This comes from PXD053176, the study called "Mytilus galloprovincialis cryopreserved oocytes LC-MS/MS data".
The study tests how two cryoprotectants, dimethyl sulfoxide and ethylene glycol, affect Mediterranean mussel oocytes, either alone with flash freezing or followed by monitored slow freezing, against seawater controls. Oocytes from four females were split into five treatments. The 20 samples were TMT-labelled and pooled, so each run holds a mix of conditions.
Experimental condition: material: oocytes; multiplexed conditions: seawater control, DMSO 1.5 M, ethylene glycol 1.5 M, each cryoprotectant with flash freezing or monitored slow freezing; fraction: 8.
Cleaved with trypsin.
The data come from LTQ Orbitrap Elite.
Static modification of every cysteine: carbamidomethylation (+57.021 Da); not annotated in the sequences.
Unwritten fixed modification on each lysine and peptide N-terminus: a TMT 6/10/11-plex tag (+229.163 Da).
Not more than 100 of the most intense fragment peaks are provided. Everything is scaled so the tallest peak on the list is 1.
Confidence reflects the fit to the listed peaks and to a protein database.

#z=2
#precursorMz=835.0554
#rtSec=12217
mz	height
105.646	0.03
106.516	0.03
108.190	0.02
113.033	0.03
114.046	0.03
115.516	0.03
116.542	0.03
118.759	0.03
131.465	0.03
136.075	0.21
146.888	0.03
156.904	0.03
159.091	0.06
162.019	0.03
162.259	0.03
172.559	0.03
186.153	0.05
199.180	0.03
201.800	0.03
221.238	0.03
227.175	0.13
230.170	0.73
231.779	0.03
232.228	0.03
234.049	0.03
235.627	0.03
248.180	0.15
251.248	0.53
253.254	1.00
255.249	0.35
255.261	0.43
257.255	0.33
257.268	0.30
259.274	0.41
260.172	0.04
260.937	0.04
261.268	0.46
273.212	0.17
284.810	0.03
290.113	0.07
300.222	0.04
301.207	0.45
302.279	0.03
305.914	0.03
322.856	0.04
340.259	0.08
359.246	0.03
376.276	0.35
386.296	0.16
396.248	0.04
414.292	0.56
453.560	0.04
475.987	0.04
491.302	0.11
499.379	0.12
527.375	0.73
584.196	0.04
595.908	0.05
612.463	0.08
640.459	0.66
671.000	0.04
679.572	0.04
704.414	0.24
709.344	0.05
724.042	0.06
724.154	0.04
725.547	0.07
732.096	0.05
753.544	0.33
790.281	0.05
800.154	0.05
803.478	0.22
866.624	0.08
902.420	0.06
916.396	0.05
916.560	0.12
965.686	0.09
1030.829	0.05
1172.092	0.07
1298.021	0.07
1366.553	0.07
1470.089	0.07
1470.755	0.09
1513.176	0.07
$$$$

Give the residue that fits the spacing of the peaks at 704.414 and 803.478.
Subtraction gives 99.064, which matches the residue mass of valine (V) (99.068).

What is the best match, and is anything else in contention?
- ALLLLLVGGVDK	0.99

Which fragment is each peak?
y1 376.276
y2 491.302
y5 704.414
y6 803.478
y7 916.560
b1 301.207
b2 414.292
b3 527.375
b4 640.459
b5 753.544
b6 866.624
b7 965.686
y1-17 359.246
a1 273.212
a2 386.296
a3 499.379
a4 612.463
a5 725.547
internal LLL 340.259
intact tag 230.170

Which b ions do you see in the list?
b1, b2, b3, b4, b5, b6 and b7.

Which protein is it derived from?
DNA replication licensing factor MCM7 (MCM7, A0A8B6GN57), residues 355 to 366.

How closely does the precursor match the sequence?
The m/z calculates to 835.0550, so the error is +0.4 ppm.

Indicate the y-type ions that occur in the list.
y1, y2, y5, y6 and y7.